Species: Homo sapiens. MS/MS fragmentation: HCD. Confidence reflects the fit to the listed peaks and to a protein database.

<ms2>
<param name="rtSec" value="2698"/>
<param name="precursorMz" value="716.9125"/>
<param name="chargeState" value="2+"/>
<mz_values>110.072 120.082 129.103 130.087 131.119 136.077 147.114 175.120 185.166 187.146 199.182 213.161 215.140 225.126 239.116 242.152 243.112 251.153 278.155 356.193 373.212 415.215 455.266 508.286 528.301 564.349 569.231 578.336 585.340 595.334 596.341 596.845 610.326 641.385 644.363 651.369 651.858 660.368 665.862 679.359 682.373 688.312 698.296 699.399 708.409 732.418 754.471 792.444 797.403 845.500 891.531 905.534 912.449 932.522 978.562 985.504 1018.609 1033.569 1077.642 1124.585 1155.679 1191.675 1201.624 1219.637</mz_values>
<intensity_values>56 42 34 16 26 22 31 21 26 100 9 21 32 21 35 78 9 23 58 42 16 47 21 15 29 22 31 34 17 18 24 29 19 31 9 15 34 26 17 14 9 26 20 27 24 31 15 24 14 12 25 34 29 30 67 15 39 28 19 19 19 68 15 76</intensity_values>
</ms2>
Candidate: IQNVSHLILHMK 99%
Mods: none | Error: +5.9 ppm | Cleavages seen: 11 of 11 | Source protein: Toll-like receptor 2 (TLR2, O60603) | Observed mass: 1431.810 Da
Fragment matches:
* 147.11 = y1
* 278.16 = y2
* 415.22 = y3
* 528.30 = y4
* 641.39 = y5
* 754.47 = y6
* 891.53 = y7
* 978.56 = y8
* 1077.64 = y9
* 1191.68 = y10
* 596.34 = y10^2
* 660.37 = y11^2
* 242.15 = b2
* 356.19 = b3
* 455.27 = b4
* 679.36 = b6
* 792.44 = b7
* 905.53 = b8
* 1018.61 = b9
* 1155.68 = b10
* 578.34 = b10^2
* 129.10 = y1-18
* 130.09 = y1-17
* 651.37 = y11-18^2
* 651.86 = y11-17^2
* 225.13 = b2-17
* 708.41 = prec-17^2
* 243.11 = internal QN
* 251.15 = internal HL
* 110.07 = immonium H
* 596.85 = y10^2+i